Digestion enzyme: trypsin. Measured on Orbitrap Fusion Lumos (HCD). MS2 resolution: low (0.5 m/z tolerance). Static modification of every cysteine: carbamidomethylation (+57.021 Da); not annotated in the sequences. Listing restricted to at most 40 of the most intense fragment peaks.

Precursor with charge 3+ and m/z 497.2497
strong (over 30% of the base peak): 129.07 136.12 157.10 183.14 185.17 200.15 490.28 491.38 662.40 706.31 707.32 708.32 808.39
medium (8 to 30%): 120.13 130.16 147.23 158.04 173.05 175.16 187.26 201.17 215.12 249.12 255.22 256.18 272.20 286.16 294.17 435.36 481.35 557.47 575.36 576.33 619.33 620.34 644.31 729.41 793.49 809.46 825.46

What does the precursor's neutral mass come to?
1488.727 Da, found by subtracting 1.00728 from the m/z and multiplying the difference by 3.

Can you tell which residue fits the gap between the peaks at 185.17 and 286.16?
The separation is 100.99, consistent with threonine (T) at residue mass 101.05.

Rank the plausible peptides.
ALTLEHYPGMTEK (prob. 99%)

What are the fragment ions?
{"y1-H2O+": 129.07, "Imm-Y": 136.12, "y1+": 147.23, "a2+": 157.10, "b2+": 185.17, "b3+": 286.16, "prec-H2O+++": 491.38, "b10++": 557.47, "y6+": 662.40, "y7+": 825.46}